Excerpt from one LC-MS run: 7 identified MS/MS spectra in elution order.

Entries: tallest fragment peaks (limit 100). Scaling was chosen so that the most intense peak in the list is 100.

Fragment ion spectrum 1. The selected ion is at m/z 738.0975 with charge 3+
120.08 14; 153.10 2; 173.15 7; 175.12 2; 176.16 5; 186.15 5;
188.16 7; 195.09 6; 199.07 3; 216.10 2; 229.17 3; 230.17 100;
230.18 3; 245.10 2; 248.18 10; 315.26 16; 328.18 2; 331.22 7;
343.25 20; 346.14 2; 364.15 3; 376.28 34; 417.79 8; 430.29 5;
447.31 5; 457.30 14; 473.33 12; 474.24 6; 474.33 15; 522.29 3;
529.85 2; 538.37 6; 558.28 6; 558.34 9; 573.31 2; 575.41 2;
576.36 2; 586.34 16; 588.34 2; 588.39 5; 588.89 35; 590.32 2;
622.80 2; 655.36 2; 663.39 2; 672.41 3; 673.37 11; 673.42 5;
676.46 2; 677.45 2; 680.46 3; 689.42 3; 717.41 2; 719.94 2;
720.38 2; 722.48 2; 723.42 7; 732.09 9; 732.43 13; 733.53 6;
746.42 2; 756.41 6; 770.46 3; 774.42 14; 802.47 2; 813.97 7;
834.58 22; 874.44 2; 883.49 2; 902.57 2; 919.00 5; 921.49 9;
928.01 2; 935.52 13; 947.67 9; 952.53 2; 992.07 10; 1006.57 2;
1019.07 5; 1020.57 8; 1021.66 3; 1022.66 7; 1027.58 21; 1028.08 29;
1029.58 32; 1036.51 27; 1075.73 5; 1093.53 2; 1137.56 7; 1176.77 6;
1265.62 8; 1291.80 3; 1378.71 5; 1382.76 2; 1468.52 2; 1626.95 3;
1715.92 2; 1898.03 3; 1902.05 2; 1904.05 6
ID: (tmt)-LNESTFDTQITK(tmt)K(tmt)
Assignment confidence: near certain
Alternative assignments: -
PTMs: a TMT 6/10/11-plex tag on the N-terminus, a TMT 6/10/11-plex tag on K12 and a TMT 6/10/11-plex tag on K13 | Theoretical neutral mass: 2211.2719 Da | Precursor error: -0.6 ppm | Bond coverage: 12 of 12 | Source protein: DNA-dependent protein kinase catalytic subunit (PRKDC, P78527) | Protein's organism: Homo sapiens | Stretches of unproven order: none
Matched peaks: {"120.08": "immonium F", "230.17": "whole tag", "315.26": "a1", "343.25": "b1", "346.14": "int(TFD-H2O)", "364.15": "int(TFD)", "376.28": "y1", "417.79": "y3^2", "457.30": "b2", "474.33": "y4^2", "529.85": "y5-NH3^2", "538.37": "y5^2", "558.34": "a3", "586.34": "b3", "588.89": "y6^2", "655.36": "b4-H2O", "673.37": "b4", "719.94": "y8^2", "732.09": "parent-H2O^3", "732.43": "parent-NH3^3", "733.53": "y2", "746.42": "a5", "756.41": "b5-H2O", "770.46": "y9^2", "774.42": "b5", "813.97": "y10^2", "834.58": "y3", "919.00": "b12^2", "921.49": "b6", "935.52": "y12^2", "947.67": "y4", "1036.51": "b7", "1075.73": "y5", "1137.56": "b8", "1176.77": "y6", "1265.62": "b9", "1291.80": "y7", "1378.71": "b10", "1626.95": "y10"}

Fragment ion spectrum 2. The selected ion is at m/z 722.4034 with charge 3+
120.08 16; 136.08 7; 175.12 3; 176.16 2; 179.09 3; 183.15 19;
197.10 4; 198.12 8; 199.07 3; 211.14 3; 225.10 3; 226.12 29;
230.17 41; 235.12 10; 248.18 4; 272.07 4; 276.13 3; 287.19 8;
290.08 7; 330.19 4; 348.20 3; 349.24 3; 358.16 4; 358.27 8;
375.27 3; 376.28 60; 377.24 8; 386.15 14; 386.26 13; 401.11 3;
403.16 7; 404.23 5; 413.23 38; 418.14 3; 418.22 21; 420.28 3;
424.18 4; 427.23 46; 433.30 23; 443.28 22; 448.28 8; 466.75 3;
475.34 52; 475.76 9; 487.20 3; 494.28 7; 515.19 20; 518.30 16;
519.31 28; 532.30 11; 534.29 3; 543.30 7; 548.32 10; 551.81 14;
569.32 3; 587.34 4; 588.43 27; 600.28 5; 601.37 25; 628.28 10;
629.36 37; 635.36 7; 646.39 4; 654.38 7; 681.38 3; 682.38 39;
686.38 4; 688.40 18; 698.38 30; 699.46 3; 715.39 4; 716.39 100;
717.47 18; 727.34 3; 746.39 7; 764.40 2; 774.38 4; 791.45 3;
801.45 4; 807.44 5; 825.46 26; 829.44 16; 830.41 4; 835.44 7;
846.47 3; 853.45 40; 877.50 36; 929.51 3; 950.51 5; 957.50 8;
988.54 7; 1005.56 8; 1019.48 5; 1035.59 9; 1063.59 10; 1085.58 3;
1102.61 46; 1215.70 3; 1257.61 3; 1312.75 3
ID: (tmt)-GVGWSHPLPQC(cam)EIVK(tmt)
Assignment confidence: near certain
Alternative assignments: -
PTMs: a TMT 6/10/11-plex tag on the N-terminus, carbamidomethylation on C11 and a TMT 6/10/11-plex tag on K15 | Theoretical neutral mass: 2164.1869 Da | Precursor error: +0.7 ppm | Bond coverage: 14 of 14 | Source protein: C4b-binding protein alpha chain (C4BPA, P04003) | Protein's organism: Homo sapiens | Stretches of unproven order: none
Matched peaks: {"183.15": "int(PL-CO)", "197.10": "int(SH-CO)", "198.12": "int(PQ-CO)", "211.14": "int(PL)", "225.10": "int(SH)", "226.12": "int(PQ)", "230.17": "whole tag", "235.12": "int(HP)", "272.07": "int(C(cam)E-H2O)", "287.19": "b1", "290.08": "int(C(cam)E)", "348.20": "int(HPL)", "358.27": "a2", "376.28": "y1", "386.15": "int(PQC(cam))", "386.26": "b2", "403.16": "int(C(cam)EI)", "418.14": "int(QC(cam)E)", "418.22": "b6-H2O^2", "427.23": "b6^2", "443.28": "b3", "466.75": "b7-H2O^2", "475.34": "y2", "475.76": "b7^2", "494.28": "y6-H2O^2", "515.19": "int(PQC(cam)E)", "532.30": "b8^2", "543.30": "y7-NH3^2", "551.81": "y7^2", "588.43": "y3", "601.37": "a4", "628.28": "int(PQC(cam)EI)", "629.36": "b4", "688.40": "a5", "698.38": "b5-H2O", "699.46": "y4-H2O", "716.39": "b5", "717.47": "y4", "727.34": "int(PQC(cam)EIV)", "825.46": "a6", "835.44": "b6-H2O", "853.45": "b6", "877.50": "y5", "950.51": "b7", "988.54": "y6-NH3", "1005.56": "y6", "1035.59": "a8", "1063.59": "b8", "1085.58": "y7-NH3", "1102.61": "y7", "1215.70": "y8", "1312.75": "y9"}

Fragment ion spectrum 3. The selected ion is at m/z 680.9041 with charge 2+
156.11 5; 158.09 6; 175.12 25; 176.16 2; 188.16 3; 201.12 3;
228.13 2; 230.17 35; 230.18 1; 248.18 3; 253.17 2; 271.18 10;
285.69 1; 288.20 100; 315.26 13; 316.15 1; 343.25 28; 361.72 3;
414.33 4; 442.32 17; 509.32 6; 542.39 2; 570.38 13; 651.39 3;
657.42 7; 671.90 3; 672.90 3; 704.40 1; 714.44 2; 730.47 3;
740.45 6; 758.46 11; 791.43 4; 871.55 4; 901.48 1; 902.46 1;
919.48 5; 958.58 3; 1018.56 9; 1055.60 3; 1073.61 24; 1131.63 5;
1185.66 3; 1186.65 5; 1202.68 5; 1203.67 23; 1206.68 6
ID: (tmt)-LVQSTLSDLR
Assignment confidence: near certain
Alternative assignments: -
PTMs: a TMT 6/10/11-plex tag on the N-terminus | Theoretical neutral mass: 1359.7925 Da | Precursor error: +0.9 ppm | Bond coverage: 9 of 9 | Source protein: Sulfiredoxin-1 (SRXN1, Q9BYN0) | Protein's organism: Homo sapiens | Stretches of unproven order: none
Matched peaks: {"158.09": "y1-NH3", "175.12": "y1", "201.12": "int(LS)", "228.13": "int(VQ)", "230.17": "whole tag", "271.18": "y2-NH3", "288.20": "y2", "315.26": "a1", "316.15": "int(LSD)", "343.25": "b1", "414.33": "a2", "442.32": "b2", "542.39": "a3", "570.38": "b3", "657.42": "b4", "671.90": "parent-H2O^2", "704.40": "y6", "730.47": "a5", "740.45": "b5-H2O", "758.46": "b5", "791.43": "y7", "871.55": "b6", "901.48": "y8-H2O", "902.46": "y8-NH3", "919.48": "y8", "958.58": "b7", "1018.56": "y9", "1055.60": "b8-H2O", "1073.61": "b8"}

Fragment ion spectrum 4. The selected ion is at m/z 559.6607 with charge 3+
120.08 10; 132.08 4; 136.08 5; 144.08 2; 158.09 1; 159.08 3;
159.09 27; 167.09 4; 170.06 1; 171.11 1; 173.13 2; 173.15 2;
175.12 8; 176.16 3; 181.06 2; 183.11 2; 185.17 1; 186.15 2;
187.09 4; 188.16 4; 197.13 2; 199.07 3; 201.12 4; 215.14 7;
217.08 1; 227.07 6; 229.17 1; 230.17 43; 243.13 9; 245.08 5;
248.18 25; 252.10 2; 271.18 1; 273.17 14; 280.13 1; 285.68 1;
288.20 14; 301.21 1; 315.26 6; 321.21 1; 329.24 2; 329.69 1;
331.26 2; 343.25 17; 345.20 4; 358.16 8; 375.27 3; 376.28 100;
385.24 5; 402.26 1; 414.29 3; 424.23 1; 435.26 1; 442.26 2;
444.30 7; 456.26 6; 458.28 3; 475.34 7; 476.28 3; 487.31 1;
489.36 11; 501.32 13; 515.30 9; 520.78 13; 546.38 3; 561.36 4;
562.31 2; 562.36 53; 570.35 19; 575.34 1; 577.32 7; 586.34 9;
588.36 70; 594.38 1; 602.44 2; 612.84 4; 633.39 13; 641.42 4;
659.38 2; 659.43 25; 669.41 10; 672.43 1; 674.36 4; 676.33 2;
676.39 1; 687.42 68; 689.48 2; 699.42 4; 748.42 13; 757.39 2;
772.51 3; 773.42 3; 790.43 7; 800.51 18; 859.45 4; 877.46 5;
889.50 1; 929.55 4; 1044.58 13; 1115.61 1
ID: (tmt)-LTGSVLEDAWK(tmt)
Assignment confidence: near certain
Alternative assignments: -
PTMs: a TMT 6/10/11-plex tag on the N-terminus and a TMT 6/10/11-plex tag on K11 | Theoretical neutral mass: 1675.9551 Da | Precursor error: +3.1 ppm | Bond coverage: 10 of 10 | Source protein: Polyadenylate-binding protein-interacting protein 1 (PAIP1, Q9H074) | Protein's organism: Homo sapiens | Stretches of unproven order: none
Matched peaks: {"159.08": "int(TG)", "159.09": "immonium W", "215.14": "int(LE-CO)", "217.08": "int(ED-CO)", "227.07": "int(ED-H2O)", "230.17": "whole tag", "243.13": "int(LE)", "245.08": "int(ED)", "273.17": "y2-NH3^2", "315.26": "a1", "343.25": "b1", "358.16": "int(LED)", "376.28": "y1", "444.30": "b2", "501.32": "b3", "562.36": "y2", "570.35": "b4-H2O", "588.36": "b4", "633.39": "y3", "659.43": "a5", "669.41": "b5-H2O", "687.42": "b5", "748.42": "y4", "772.51": "a6", "800.51": "b6", "859.45": "y5-H2O", "877.46": "y5", "929.55": "b7", "1044.58": "b8", "1115.61": "b9"}

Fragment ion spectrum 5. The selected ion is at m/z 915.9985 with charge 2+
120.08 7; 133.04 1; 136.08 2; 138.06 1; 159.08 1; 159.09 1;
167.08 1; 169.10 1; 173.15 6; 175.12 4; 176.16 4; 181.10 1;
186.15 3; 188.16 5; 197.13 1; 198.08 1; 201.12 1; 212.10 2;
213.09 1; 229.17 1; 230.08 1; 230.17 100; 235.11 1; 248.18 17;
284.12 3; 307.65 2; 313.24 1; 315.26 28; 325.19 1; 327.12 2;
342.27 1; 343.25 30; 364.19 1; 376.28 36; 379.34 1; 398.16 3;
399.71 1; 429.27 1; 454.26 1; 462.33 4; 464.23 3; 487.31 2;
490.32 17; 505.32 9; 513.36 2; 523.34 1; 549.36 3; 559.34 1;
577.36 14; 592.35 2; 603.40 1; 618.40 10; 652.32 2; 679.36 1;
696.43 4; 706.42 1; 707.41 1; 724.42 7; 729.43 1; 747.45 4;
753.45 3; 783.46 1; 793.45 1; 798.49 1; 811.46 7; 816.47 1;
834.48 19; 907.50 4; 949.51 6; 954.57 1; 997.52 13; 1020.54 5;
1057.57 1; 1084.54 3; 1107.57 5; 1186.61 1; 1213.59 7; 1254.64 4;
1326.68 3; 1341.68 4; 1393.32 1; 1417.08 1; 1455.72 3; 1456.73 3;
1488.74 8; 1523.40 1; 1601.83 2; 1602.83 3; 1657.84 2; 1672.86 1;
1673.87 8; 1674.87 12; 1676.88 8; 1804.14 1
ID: (tmt)-IFSFSADSELEK(tmt)
Assignment confidence: near certain
Alternative assignments: -
PTMs: a TMT 6/10/11-plex tag on the N-terminus and a TMT 6/10/11-plex tag on K12 | Theoretical neutral mass: 1829.9817 Da | Precursor error: +0.4 ppm | Bond coverage: 11 of 11 | Source protein: Arf-GAP with Rho-GAP domain, ANK repeat and PH domain-containing protein 1 (ARAP1, Q96P48) | Protein's organism: Homo sapiens | Stretches of unproven order: none
Matched peaks: {"120.08": "immonium F", "159.08": "int(SA)", "230.17": "whole tag", "235.11": "int(FS)", "315.26": "a1", "343.25": "b1", "376.28": "y1", "462.33": "a2", "487.31": "y2-H2O", "490.32": "b2", "505.32": "y2", "549.36": "a3", "559.34": "b3-H2O", "577.36": "b3", "618.40": "y3", "696.43": "a4", "706.42": "b4-H2O", "724.42": "b4", "729.43": "y4-H2O", "747.45": "y4", "783.46": "a5", "793.45": "b5-H2O", "811.46": "b5", "816.47": "y5-H2O", "834.48": "y5", "949.51": "y6", "997.52": "b7", "1020.54": "y7", "1084.54": "b8", "1107.57": "y8", "1213.59": "b9", "1254.64": "y9", "1326.68": "b10", "1341.68": "y10", "1455.72": "b11", "1456.73": "b11 iso1", "1488.74": "y11"}

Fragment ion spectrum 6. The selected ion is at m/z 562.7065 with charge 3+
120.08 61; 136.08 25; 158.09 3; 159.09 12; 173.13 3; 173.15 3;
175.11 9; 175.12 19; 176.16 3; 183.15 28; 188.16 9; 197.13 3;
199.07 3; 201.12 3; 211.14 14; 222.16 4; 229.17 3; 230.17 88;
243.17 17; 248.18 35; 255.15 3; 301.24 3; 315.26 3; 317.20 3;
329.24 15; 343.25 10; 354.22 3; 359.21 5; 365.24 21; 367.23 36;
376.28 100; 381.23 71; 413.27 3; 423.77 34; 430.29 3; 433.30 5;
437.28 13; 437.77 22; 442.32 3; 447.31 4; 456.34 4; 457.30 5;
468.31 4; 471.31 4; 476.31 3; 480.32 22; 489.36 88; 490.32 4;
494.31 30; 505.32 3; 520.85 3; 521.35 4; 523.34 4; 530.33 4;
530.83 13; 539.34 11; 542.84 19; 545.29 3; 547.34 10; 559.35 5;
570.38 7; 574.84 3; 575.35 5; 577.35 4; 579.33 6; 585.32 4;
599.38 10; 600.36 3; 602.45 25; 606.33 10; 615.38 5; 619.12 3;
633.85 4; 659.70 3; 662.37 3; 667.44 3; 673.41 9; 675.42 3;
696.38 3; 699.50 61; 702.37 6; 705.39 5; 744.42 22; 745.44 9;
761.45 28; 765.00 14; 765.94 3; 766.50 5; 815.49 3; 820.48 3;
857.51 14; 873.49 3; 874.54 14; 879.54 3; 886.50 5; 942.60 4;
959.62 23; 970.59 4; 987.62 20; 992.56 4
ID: (tmt)-VRFELLPILK(tmt)
Assignment confidence: near certain
Alternative assignments: -
PTMs: a TMT 6/10/11-plex tag on the N-terminus and a TMT 6/10/11-plex tag on K10 | Theoretical neutral mass: 1685.1009 Da | Precursor error: -1.9 ppm | Bond coverage: 8 of 9 | Source protein: Zinc finger protein 654 (ZNF654, Q8IZM8) | Protein's organism: Homo sapiens | Stretches of unproven order: F3-E4
Matched peaks: {"120.08": "immonium F", "183.15": "int(LP-CO)", "211.14": "int(LP)", "230.17": "whole tag", "243.17": "b2^2", "301.24": "a1", "329.24": "b1", "376.28": "y1", "381.23": "b4^2", "437.77": "b5^2", "468.31": "b2-NH3", "489.36": "y2", "494.31": "b6^2", "542.84": "b7^2", "599.38": "b8^2", "602.45": "y3", "615.38": "b3-NH3", "699.50": "y4", "744.42": "b4-NH3", "761.45": "b4", "857.51": "b5-NH3", "874.54": "b5", "959.62": "a6", "970.59": "b6-NH3", "987.62": "b6"}

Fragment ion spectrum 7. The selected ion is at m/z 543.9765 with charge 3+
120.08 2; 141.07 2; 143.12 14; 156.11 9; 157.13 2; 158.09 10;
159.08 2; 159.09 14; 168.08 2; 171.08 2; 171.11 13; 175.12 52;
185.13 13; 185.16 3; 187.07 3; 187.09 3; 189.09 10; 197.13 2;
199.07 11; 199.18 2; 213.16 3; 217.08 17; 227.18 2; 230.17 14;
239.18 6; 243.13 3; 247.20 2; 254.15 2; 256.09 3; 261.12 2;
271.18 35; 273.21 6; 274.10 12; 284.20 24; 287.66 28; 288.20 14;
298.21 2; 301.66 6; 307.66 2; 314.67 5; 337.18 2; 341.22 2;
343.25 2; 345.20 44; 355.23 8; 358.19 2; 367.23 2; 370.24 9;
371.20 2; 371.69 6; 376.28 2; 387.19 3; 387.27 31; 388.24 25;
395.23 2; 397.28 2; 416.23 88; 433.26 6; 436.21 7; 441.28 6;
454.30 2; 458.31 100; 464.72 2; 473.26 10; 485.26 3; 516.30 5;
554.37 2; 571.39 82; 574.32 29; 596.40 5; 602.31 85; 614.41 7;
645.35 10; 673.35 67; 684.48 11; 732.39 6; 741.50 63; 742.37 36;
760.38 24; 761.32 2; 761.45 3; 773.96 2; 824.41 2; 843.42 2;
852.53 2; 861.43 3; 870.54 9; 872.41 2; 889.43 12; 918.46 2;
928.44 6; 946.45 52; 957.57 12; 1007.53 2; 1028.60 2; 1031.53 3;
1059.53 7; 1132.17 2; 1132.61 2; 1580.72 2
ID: (tmt)-DAWASEGLLAVLR
Assignment confidence: near certain
Alternative assignments: -
PTMs: a TMT 6/10/11-plex tag on the N-terminus | Theoretical neutral mass: 1628.9089 Da | Precursor error: -0.8 ppm | Bond coverage: 12 of 12 | Source protein: RCC1 domain-containing protein 1 (RCCD1, A6NED2) | Protein's organism: Homo sapiens | Stretches of unproven order: none
Matched peaks: {"141.07": "int(AS-H2O)", "143.12": "int(GL-CO)", "157.13": "int(LA-CO)", "158.09": "y1-NH3", "159.08": "int(AS)", "159.09": "immonium W", "171.11": "int(GL)", "175.12": "y1", "185.13": "int(LA)", "185.16": "int(VL-CO)", "187.07": "int(EG)", "189.09": "int(SE-CO)", "199.07": "int(SE-H2O)", "199.18": "int(LL-CO)", "213.16": "int(VL)", "217.08": "int(SE)", "227.18": "int(LL)", "230.17": "whole tag", "256.09": "int(SEG-H2O)", "271.18": "y2-NH3", "274.10": "int(SEG)", "284.20": "int(GLL)", "288.20": "y2", "298.21": "int(LLA)", "345.20": "b1", "355.23": "int(GLLA)", "370.24": "y3-NH3", "387.19": "int(SEGL)", "387.27": "y3", "388.24": "a2", "397.28": "int(LLAV)", "416.23": "b2", "441.28": "y4-NH3", "458.31": "y4", "554.37": "y5-NH3", "571.39": "y5", "574.32": "a3", "602.31": "b3", "645.35": "a4", "673.35": "b4", "684.48": "y6", "732.39": "a5", "741.50": "y7", "742.37": "b5-H2O", "760.38": "b5", "852.53": "y8-H2O", "861.43": "a6", "870.54": "y8", "889.43": "b6", "918.46": "a7", "928.44": "b7-H2O", "946.45": "b7", "957.57": "y9", "1028.60": "y10", "1031.53": "a8", "1059.53": "b8"}

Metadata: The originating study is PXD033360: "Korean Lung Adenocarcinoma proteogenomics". The specimen is from Homo sapiens. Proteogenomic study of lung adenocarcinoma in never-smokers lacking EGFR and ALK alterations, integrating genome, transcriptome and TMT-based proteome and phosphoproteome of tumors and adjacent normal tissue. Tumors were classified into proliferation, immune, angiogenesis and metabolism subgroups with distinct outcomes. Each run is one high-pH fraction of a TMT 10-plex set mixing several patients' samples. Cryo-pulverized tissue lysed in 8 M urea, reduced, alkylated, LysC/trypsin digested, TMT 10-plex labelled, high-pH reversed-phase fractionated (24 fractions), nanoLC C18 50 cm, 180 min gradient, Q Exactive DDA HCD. The sample: material: lung tissue; clinical group: never-smoker lung adenocarcinoma without EGFR or ALK alteration; extract: tryptic peptides, high-pH reversed-phase fraction, global proteome; fraction: 7. Cleavage enzyme: trypsin. Spectra were acquired by HCD fragmentation; the instrument was Q Exactive.